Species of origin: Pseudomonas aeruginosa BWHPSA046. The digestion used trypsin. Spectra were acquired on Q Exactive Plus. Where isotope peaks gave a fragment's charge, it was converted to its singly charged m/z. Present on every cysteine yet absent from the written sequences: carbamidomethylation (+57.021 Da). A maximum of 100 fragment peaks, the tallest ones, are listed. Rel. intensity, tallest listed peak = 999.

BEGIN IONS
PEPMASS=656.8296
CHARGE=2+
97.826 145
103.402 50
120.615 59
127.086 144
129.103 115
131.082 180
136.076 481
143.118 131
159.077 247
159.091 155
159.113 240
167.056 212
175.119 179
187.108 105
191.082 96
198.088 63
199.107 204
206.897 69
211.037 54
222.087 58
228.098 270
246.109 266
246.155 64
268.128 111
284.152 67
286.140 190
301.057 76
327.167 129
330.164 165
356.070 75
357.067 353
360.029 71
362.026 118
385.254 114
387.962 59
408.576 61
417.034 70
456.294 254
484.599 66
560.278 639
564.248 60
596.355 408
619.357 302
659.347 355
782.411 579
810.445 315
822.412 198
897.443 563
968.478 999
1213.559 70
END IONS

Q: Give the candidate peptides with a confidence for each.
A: {"SASVADYYAPIR": "near certain, 99%"}

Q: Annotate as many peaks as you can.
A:
175.119 y1
385.254 y3
456.294 y4
619.357 y5
782.411 y6
897.443 y7
968.478 y8
159.077 b2
246.109 b3
228.098 b3-H2O
327.167 b4-H2O
131.082 a2
159.113 internal SV-CO
187.108 internal SV
286.140 internal VAD
136.076 imm Y

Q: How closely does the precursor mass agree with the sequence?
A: The calculated m/z equals 656.8302; accordingly, the error equals -1.0 ppm.

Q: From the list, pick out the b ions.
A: b2 and b3.

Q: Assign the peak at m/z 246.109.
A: m/z 246.109 is identified as b3, representing the first 3 residues (SAS), charge 1+.